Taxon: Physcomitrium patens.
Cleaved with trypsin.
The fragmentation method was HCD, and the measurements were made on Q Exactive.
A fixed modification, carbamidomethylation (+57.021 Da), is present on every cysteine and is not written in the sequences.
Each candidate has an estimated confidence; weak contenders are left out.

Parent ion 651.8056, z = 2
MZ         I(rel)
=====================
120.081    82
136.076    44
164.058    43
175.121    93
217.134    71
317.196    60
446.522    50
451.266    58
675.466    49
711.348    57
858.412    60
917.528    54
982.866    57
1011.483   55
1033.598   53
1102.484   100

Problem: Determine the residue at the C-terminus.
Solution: It is arginine (R).

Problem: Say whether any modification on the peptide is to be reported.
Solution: No modification to report.

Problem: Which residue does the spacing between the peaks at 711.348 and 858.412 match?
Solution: The step is 147.064; phenylalanine (F) has residue mass 147.068 and matches it.

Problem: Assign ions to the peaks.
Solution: 175.12 (y1) | 451.27 (y3) | 711.35 (y5) | 858.41 (y6) | 1102.48 (y8) | 120.08 (imm(F)) | 136.08 (imm(Y))

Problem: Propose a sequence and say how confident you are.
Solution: LSEDFMELYR [99%]

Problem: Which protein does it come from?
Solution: Eukaryotic translation initiation factor 3 subunit H (LOC112283534, A0A2K1KFZ9), residues 159 to 168.